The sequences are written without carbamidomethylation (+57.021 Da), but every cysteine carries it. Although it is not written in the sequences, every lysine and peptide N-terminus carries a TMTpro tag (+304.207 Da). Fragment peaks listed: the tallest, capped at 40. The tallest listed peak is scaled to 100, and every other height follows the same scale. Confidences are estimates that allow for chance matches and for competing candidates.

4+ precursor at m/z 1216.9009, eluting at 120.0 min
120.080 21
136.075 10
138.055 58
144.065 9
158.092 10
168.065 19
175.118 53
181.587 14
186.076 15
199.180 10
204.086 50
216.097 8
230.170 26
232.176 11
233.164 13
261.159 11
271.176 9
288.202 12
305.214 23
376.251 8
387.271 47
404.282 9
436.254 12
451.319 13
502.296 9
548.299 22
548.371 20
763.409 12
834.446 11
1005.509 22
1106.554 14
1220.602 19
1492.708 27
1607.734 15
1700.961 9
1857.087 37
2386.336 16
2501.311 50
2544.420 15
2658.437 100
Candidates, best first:
1. AGDKESLKDITAQDSADIIFLIDGSQNTGNANFDVIR [very likely]
Elemental formula: C193[13C]21H346N50[15N]6O71; Calculated monoisotopic mass: 4863.5712 Da; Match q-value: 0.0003; Protein's organism: Mus musculus; Residues the ladder does not order: G2-D3, K4-D9, I10-D17, I18-I22, G24-Q26, G29-N30, N32-F33
What each peak is:
120.080 immonium F
158.092 y_1-NH3
175.118 y_1
216.097 int. SQ
233.164 int. IF-CO
261.159 int. IF
271.176 y_2-NH3
288.202 y_2
305.214 cleaved tag
376.251 b_1
387.271 y_3
502.296 y_4
548.299 b_3
763.409 y_6
834.446 y_7
1005.509 y_9
1106.554 y_10
1220.602 y_11
1492.708 y_14
1607.734 y_15
1857.087 b_9
2658.437 b_17

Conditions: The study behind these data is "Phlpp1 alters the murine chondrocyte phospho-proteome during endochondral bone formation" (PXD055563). The sample analysed here came from Mus musculus. Conditions of this sample: material: chondrocytes; extract: total protein (unenriched); fraction: 03. Peptides were produced with trypsin as the protease. Acquisition was done on Orbitrap Fusion Lumos.